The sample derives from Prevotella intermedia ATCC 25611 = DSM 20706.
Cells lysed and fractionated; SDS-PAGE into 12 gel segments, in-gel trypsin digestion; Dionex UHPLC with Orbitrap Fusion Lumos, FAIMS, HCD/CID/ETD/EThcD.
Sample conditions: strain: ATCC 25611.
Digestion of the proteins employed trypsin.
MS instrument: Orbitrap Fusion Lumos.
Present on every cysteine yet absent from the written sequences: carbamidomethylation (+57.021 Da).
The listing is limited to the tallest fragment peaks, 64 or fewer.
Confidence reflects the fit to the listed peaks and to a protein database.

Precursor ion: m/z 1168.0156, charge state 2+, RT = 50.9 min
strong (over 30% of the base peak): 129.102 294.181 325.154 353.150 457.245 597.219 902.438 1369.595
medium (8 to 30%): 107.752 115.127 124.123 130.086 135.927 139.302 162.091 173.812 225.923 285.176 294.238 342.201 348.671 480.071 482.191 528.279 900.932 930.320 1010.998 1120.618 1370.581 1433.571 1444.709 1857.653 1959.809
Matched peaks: 294.181 [y2 +FK], 457.245 [y3 +Y], 528.279 [y4 +A], 902.438 [y7 +PNY], 1444.709 [y12], 353.150 [b2 +[Delta:H(2)C(2)]-YY], 482.191 [b3 +E], 597.219 [b4 +D], 1433.571 [b11], 129.102 [y1-H2O], 130.086 [y1-NH3], 1369.595 [b11-CH4SO], 162.091 [a1], 325.154 [a2]
Proposed sequence: [Delta:H(2)C(2)]-YYEDFM[Oxidation]ADKLDPNYAYFK (40%)